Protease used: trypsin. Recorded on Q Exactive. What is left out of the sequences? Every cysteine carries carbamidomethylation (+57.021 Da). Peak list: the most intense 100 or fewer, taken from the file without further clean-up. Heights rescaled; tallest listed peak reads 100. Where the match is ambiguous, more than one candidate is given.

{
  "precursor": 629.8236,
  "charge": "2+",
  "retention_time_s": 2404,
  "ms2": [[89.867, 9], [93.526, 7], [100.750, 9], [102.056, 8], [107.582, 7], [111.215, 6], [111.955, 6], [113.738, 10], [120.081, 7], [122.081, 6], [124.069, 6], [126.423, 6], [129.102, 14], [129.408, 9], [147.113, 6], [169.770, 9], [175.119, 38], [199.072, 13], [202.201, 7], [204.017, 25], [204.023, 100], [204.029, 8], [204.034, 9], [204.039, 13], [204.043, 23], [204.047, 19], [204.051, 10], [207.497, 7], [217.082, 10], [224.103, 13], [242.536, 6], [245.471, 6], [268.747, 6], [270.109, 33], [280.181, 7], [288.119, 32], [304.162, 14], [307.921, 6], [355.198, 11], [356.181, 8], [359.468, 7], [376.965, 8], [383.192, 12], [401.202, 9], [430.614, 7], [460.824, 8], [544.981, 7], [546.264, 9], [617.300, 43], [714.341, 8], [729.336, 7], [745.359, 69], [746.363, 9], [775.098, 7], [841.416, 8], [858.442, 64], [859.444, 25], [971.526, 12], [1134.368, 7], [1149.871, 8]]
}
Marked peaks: a1 (102.056), y1 (175.119), b2-H2O (199.072), b2 (217.082), b3-H2O (270.109), b3 (288.119), y2 (304.162), b4-H2O (383.192), b4 (401.202), y4 (546.264), y5 (617.300), y6 (745.359), y6 isotope (746.363), y7-NH3 (841.416), y7 (858.442), y7 isotope (859.444), y8 (971.526)
Best candidate: ESALLQANQER
Estimated probability: 99%
Mods: none | Molecular formula: C51H87N17O20 | Monoisotopic mass: 1257.6313 Da | Precursor mass error: +1.0 ppm | Measured neutral mass: 1257.633 Da | Order not shown by the fragments: E1-S2, N8-Q9